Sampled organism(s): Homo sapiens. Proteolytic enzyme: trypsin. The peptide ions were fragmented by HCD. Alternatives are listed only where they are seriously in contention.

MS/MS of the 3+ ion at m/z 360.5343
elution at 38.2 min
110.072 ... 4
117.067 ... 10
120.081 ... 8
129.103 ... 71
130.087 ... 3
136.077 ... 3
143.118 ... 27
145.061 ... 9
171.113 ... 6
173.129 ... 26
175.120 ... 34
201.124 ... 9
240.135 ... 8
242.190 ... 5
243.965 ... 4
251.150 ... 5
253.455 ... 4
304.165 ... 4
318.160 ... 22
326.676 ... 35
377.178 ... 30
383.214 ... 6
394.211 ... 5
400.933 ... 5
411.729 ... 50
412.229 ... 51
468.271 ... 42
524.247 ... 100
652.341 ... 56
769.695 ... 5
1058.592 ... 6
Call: GSLGIKFSDR - near certain, 99%
PTMs: none
Molecular formula: C47H78N14O15
Error: +3.7 ppm
Explained intensity: 81%
Bond coverage: 7 of 9
Organism: Homo sapiens
Order taken from the database: G1-S2, S8-D9
Identified fragments: 117.067 -> a2, 120.081 -> immonium F, 143.118 -> LG-CO internal, 145.061 -> b2, 171.113 -> LG internal, 173.129 -> SL-CO internal, 175.120 -> y1, 201.124 -> SL internal, 240.135 -> b3-H2O, 318.160 -> y5-NH3++, 326.676 -> y5++, 377.178 -> y3, 383.214 -> y6++, 411.729 -> y7++, 412.229 -> y7++ isotope, 468.271 -> y8++, 524.247 -> y4, 652.341 -> y5